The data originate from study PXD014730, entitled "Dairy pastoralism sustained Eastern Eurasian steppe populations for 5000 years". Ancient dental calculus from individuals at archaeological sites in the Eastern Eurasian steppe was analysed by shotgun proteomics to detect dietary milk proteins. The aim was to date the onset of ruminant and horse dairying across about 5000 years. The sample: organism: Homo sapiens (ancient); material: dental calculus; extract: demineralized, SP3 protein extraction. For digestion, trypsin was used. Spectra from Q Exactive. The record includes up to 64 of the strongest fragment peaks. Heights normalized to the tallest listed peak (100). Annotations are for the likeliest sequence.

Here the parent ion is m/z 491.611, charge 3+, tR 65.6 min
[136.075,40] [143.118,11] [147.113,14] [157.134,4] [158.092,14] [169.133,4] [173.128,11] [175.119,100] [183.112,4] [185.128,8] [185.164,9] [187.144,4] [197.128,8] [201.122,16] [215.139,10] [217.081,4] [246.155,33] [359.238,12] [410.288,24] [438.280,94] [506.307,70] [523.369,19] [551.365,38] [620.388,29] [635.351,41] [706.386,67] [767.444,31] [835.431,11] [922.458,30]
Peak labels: 175.12: y1 +R; 246.16: y2 +A; 359.24: y3 +L; 506.31: y4 +F; 635.35: y5 +E; 706.39: y6 +A; 835.43: y7 +E; 922.46: y8 +S; 438.28: b4; 551.37: b5 +L; 767.44: b7 +SE; 158.09: y1-NH3; 620.39: b6-H2O; 410.29: a4; 523.37: a5; 157.13: int. LA-CO; 173.13: int. LS-CO; 183.11: int. LS-H2O; 185.13: int. LA; 201.12: int. LS; 217.08: int. SE
Putative peptide: RAPILSEAEFLAR, very high, 99%
PTMs: none; Chemical formula: C66H109N19O19; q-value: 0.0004